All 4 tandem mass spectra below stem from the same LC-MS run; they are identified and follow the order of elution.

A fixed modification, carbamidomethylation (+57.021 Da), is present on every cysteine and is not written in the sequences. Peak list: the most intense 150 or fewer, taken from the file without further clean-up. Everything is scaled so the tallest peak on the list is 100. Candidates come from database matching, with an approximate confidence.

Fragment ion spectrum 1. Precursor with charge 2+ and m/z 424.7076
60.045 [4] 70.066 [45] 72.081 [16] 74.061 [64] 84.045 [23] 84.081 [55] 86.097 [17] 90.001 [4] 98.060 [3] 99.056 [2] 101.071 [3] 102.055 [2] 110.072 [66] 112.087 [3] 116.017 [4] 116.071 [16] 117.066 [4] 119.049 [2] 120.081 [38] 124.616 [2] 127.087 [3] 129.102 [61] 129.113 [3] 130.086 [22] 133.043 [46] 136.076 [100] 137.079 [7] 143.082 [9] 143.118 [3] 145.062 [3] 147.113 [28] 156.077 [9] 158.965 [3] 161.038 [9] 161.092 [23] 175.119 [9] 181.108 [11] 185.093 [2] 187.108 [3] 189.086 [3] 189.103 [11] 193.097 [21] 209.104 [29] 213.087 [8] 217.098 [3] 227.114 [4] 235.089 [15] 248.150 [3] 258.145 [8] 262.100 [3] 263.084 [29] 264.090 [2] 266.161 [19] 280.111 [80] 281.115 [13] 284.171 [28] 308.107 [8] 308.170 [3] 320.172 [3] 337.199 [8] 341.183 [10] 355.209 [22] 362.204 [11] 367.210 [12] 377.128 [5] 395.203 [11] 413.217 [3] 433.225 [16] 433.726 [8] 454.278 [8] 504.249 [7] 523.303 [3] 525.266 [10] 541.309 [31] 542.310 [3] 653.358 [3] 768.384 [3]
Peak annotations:
mz,ion
147.113,y1 +K
284.171,y2 +H
355.209,y3 +A
454.278,y4 +V
541.309,y5 +S
308.107,b2 +CF
129.102,y1-H2O
130.086,y1-NH3
266.161,y2-H2O
337.199,y3-H2O
523.303,y5-H2O
377.128,b3-H2O
133.043,a1
280.111,a2
258.145,int SVA
308.170,int VAH
395.203,int SVAH
60.045,immonium S
72.081,immonium V
84.081,immonium K-NH3
110.072,immonium H
120.081,immonium F
281.115,a2 M+1
542.310,y5 M+1
Proposed peptides:
* CFSVAHK 99%

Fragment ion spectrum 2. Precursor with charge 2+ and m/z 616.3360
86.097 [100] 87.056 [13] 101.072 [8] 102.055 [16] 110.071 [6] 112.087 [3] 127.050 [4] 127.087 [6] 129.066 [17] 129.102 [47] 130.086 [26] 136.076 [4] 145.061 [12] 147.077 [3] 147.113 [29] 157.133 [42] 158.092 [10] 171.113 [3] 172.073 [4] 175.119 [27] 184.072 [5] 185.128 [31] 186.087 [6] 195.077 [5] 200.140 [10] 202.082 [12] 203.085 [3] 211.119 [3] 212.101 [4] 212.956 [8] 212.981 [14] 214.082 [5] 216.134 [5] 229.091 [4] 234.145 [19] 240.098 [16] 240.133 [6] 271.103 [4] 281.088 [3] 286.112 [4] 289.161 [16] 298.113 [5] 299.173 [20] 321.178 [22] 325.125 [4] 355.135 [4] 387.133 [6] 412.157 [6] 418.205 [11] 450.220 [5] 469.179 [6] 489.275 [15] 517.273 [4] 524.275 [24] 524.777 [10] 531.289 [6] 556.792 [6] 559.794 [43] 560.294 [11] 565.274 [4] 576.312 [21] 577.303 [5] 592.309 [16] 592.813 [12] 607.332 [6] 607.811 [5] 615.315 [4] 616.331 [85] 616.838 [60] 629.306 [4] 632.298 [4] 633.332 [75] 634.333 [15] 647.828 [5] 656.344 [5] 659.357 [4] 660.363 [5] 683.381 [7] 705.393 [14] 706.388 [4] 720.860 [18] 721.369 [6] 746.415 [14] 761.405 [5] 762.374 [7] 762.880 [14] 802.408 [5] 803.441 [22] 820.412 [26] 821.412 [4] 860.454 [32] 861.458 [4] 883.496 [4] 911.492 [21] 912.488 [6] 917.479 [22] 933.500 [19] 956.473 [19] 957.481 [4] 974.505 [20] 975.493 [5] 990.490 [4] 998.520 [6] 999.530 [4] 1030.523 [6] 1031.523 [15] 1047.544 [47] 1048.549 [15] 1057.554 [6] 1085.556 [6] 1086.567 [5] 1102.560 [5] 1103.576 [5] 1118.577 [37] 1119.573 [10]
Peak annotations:
mz,ion
147.113,y1 +K
234.145,y2 +S
321.178,y3 +S
450.220,y4 +E
705.393,y6 +RV
820.412,y7 +D
933.500,y8 +I
1047.544,y9 +N
524.275,y9(2+)
1118.577,y10 +A
559.794,y10(2+)
185.128,b2 +IA
299.173,b3 +N
683.381,b6 +IDR
911.492,b8 +VE
998.520,b9 +S
1085.556,b10 +S
129.102,y1-H2O
130.086,y1-NH3
216.134,y2-H2O
802.408,y7-H2O
1030.523,y9-NH3
157.133,a2
883.496,a8
607.332,parent-H2O(2+)
616.331,parent(2+)
158.092,int AN-CO
186.087,int AN
86.097,immonium L/I
87.056,immonium N
102.055,immonium E
112.087,immonium R-NH3
524.777,y9(2+) M+1
560.294,y10(2+) M+1
616.838,parent(2+) M+1
821.412,y7 M+1
912.488,b8 M+1
999.530,b9 M+1
1048.549,y9 M+1
1086.567,b10 M+1
1119.573,y10 M+1
Proposed peptides:
* IANIDRVESSK 99%

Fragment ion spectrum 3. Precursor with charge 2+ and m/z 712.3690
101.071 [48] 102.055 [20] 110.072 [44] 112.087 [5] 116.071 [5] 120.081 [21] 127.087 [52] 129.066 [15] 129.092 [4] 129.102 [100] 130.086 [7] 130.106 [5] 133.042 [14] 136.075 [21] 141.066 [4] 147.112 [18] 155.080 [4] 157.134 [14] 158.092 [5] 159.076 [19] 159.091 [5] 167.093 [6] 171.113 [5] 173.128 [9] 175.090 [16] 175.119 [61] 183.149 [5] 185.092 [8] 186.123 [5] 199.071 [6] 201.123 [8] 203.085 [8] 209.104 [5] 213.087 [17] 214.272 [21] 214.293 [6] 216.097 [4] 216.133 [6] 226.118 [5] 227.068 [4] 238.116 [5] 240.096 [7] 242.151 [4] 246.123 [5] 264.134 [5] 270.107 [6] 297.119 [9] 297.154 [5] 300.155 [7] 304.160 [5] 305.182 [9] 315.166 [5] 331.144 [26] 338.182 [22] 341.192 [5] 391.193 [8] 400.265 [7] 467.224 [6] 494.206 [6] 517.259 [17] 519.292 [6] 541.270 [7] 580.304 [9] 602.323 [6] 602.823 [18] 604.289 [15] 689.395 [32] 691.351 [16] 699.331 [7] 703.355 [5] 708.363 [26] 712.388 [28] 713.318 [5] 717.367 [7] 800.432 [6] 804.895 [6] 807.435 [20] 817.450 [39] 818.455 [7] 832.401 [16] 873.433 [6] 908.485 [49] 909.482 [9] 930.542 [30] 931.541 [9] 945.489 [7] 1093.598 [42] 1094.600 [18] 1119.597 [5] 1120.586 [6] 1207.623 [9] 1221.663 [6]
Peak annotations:
mz,ion
175.119,y1 +R
304.160,y2 +E
391.193,y3 +S
519.292,y4 +K
689.395,y6 +GL
817.450,y7 +Q
930.542,y8 +L
1093.598,y9 +Y
1221.663,y10 +Q
203.085,b2 +AM
331.144,b3 +Q
494.206,b4 +Y
1120.586,b10
158.092,y1-NH3
800.432,y7-NH3
602.323,y10-H2O(2+)
602.823,y10-NH3(2+)
175.090,a2
703.355,parent-H2O(2+)
101.071,immonium Q
102.055,immonium E
112.087,immonium R-NH3
136.075,immonium Y
818.455,y7 M+1
931.541,y8 M+1
1094.600,y9 M+1
Proposed peptides:
* AMQYLQGLKSER 99%

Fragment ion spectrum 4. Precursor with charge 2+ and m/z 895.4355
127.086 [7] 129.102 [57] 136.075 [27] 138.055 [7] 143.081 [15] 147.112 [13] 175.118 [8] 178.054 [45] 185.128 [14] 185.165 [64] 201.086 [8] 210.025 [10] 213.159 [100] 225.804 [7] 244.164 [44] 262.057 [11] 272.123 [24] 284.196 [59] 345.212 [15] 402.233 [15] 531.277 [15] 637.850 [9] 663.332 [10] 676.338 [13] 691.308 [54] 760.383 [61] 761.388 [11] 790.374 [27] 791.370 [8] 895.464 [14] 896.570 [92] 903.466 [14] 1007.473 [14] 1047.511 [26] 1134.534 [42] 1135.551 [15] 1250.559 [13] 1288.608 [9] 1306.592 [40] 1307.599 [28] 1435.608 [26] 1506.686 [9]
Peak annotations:
mz,ion
147.112,y1 +K
244.164,y2 +P
345.212,y3 +T
531.277,y5 +AD
691.308,y6 +C
790.374,y7 +V
903.466,y8 +L
1047.511,y10 +GS
1134.534,y11 +S
1306.592,y13 +GD
1506.686,y15 +AE
213.159,b2 +VL
284.196,b3 +A
129.102,y1-H2O
185.165,a2
143.081,int AA
185.128,int LA
201.086,int AE
272.123,int AAE
1307.599,y13 M+1
Proposed peptides:
* VLAAEGDSGSLVCADTPK 99%

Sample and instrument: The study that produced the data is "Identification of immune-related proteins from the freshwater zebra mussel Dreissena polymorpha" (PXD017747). Sample from Dreissena polymorpha. Protease for the digest: trypsin. The experiment used Q Exactive HF as its mass spectrometer.